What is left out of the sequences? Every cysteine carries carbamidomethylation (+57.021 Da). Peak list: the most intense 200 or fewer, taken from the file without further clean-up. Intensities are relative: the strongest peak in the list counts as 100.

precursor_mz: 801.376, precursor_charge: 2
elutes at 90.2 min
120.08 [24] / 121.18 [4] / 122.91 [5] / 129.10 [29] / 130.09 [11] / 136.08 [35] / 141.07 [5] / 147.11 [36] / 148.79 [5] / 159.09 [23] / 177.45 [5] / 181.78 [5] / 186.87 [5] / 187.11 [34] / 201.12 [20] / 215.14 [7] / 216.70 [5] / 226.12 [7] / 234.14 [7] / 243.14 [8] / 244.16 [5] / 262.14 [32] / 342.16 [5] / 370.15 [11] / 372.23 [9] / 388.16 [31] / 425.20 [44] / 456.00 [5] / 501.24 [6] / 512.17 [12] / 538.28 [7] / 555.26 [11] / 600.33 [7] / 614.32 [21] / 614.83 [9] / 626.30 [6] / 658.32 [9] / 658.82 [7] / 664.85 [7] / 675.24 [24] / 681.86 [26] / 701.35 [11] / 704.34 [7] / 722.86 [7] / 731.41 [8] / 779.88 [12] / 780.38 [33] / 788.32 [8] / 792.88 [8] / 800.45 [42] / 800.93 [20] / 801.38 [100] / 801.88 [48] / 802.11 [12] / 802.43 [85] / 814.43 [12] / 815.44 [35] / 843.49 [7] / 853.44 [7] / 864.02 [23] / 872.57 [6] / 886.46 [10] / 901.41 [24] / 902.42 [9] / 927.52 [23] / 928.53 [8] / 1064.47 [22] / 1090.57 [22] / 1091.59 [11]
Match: [Carbamyl]-DDTHYLLYIYDK
Estimated confidence: firm, 99%
Backbone bonds with an ion: 10 of 11
Annotated peaks: 129.10 [y1-H2O] | 130.09 [y1-NH3] | 136.08 [immonium Y] | 147.11 [y1] | 262.14 [y2] | 425.20 [y3] | 512.17 [b4] | 538.28 [y4] | 614.32 [y9++] | 664.85 [y10++] | 675.24 [b5] | 701.35 [y5] | 788.32 [b6] | 801.38 [prec++] | 801.88 [prec++ isotope] | 814.43 [y6] | 901.41 [b7] | 927.52 [y7] | 1064.47 [b8] | 1090.57 [y8]

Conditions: The sample under study is from Homo sapiens. Recorded for this sample: strain: U2OS; treatment: untreated; time: 0 h; extract: His10-SUMO-2 conjugate purification (denaturing). Protease for the digest: trypsin. Ions fragmented via HCD.